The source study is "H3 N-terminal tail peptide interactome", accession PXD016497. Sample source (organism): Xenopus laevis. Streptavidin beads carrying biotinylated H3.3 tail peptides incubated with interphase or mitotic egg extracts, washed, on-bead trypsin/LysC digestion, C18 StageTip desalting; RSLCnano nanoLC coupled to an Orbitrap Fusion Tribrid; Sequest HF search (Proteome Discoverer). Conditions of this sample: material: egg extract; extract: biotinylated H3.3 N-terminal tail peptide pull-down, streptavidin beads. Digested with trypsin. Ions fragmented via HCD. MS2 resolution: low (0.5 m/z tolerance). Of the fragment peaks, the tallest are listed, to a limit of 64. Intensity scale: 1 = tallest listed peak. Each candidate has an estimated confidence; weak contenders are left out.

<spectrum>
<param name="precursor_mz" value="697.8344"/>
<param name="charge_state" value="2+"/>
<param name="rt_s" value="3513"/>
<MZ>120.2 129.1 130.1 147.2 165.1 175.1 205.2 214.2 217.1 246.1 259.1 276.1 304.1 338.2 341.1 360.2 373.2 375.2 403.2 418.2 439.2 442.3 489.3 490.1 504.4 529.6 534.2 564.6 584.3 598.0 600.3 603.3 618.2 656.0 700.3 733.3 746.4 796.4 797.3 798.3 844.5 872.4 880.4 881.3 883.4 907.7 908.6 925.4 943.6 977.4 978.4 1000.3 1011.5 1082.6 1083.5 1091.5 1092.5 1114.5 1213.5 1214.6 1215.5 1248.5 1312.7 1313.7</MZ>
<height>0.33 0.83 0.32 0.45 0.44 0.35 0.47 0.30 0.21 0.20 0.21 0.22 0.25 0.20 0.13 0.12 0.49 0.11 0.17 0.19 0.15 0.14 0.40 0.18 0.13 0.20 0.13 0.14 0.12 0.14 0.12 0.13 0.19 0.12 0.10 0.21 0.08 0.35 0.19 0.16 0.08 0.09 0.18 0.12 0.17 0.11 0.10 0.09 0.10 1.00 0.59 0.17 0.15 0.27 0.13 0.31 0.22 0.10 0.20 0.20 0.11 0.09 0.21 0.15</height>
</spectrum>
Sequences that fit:
* FGVNPFDQDVEK 99%
Precursor error: +2.0 ppm; Protein: Signal transducing adapter molecule 2 (stam2.L, A0A1L8EVW6); Protein's organism: Xenopus laevis; Observed mass: 1393.654 Da; Cleavage: one end was not made by the enzyme
Matched peaks:
mz,ion
129.1,y1-H2O
147.2,y1
205.2,b2
259.1,y2-NH3
276.1,y2 or a3
304.1,b3
375.2,y3
418.2,b4
489.3,y8(2+)
600.3,y5-H2O
618.2,y5
733.3,y6
880.4,y7
881.3,y7 13C
977.4,y8
978.4,y8 13C
1091.5,y9
1092.5,y9 13C
1248.5,b11